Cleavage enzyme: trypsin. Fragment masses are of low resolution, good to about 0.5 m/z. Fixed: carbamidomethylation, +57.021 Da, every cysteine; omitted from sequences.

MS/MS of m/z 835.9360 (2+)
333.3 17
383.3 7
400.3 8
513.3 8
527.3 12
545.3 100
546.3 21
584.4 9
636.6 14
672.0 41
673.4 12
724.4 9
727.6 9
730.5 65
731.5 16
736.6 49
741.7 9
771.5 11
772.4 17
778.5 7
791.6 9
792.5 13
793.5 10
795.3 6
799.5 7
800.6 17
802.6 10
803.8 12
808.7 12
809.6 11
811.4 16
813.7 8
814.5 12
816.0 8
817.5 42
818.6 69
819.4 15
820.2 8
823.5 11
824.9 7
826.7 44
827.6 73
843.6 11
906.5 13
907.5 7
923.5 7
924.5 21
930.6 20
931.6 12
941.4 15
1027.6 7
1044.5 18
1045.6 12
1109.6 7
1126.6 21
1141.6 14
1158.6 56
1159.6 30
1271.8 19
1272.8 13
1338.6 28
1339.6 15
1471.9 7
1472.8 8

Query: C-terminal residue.
Lysine, K.

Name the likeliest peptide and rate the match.
AQEAINNSIGKPDSVK
Posterior probability: 0.99

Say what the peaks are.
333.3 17 y3
383.3 7 b4-17
400.3 8 b4
513.3 8 b5
527.3 12 y5-18
545.3 100 y5
546.3 21 y5+i
584.4 9 unassigned
636.6 14 y12^2
672.0 41 y13^2
673.4 12 y6
724.4 9 b7-17
727.6 9 unassigned
730.5 65 y7
731.5 16 y7+i
736.6 49 y14^2
741.7 9 unassigned
771.5 11 unassigned
772.4 17 unassigned
778.5 7 unassigned
791.6 9 unassigned
792.5 13 unassigned
793.5 10 unassigned
795.3 6 unassigned
799.5 7 unassigned
800.6 17 y15^2
802.6 10 unassigned
803.8 12 unassigned
808.7 12 unassigned
809.6 11 unassigned
811.4 16 b8-17
813.7 8 unassigned
814.5 12 unassigned
816.0 8 unassigned
817.5 42 unassigned
818.6 69 unassigned
819.4 15 unassigned
820.2 8 unassigned
823.5 11 unassigned
824.9 7 unassigned
826.7 44 p-18^2
827.6 73 unassigned
843.6 11 y8
906.5 13 unassigned
907.5 7 unassigned
923.5 7 b9-18
924.5 21 b9-17
930.6 20 y9
931.6 12 y9+i
941.4 15 b9
1027.6 7 y10-17
1044.5 18 y10
1045.6 12 y10+i
1109.6 7 b11-17
1126.6 21 b11
1141.6 14 y11-17
1158.6 56 y11
1159.6 30 y11+i
1271.8 19 y12
1272.8 13 y12+i
1338.6 28 b13
1339.6 15 b13+i
1471.9 7 y14
1472.8 8 unassigned

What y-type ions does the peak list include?
y3, y5, y6, y7, y8, y9, y10, y11, y12, y13, y14 and y15.

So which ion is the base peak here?
The ion y5 accounts for m/z 545.3: the last 5 residues (PDSVK), charge 1+.

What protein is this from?
Outer dynein arm-docking complex subunit 4 (A0A8W8L5T0), residues 131 to 146 (shared; other genes: 2).

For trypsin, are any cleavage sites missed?
Missed cleavages: none.